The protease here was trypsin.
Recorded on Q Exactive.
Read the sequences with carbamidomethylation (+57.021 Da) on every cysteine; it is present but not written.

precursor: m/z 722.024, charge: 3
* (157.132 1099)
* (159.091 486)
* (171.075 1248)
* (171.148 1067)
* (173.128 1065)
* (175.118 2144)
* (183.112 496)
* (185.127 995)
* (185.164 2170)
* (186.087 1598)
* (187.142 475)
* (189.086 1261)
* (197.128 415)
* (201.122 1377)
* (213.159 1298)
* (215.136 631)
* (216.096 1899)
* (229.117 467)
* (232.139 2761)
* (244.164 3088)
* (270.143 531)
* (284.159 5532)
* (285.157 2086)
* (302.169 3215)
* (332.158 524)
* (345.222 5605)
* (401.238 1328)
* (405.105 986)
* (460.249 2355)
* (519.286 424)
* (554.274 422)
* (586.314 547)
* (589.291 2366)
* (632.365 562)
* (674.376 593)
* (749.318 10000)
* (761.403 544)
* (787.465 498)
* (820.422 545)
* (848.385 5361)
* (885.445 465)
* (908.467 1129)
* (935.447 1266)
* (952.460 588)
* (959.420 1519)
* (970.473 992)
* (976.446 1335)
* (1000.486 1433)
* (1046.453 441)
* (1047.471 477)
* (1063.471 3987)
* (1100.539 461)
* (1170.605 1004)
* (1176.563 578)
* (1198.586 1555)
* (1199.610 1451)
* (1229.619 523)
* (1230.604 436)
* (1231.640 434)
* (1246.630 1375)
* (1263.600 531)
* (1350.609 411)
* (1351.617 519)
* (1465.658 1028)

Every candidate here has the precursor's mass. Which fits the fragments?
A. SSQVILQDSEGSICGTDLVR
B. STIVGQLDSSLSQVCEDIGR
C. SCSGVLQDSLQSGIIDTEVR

Candidate B, STIVGQLDSSLSQVCEDIGR. A count of matched b and y ions gives 1 for A, 17 for B and 2 for C.

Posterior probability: 0.99
What each peak is:
mz,ion
749.318,y6
345.222,y3
284.159,b3-H2O
848.385,y7
1063.471,y9
302.169,b3
232.139,y2
589.291,y5
460.249,y4
185.164,internal IV-CO
175.118,y1
216.096,internal SQ
186.087,internal GQ
959.420,y8-NH3
201.122,internal SL
976.446,y8
401.238,b4
213.159,internal IV
189.086,b2
171.075,b2-H2O
173.128,internal SL-CO
1465.658,y13
1170.605,b12-H2O
970.473,b10-H2O
405.105,internal CED
215.136,internal TI
1176.563,y10
586.314,b6
1263.600,y11
1351.617,y12 M+1
183.112,internal SL-H2O
187.142,internal TI-CO
229.117,internal LD
1046.453,y9-NH3
197.128,internal TI-H2O
1350.609,y12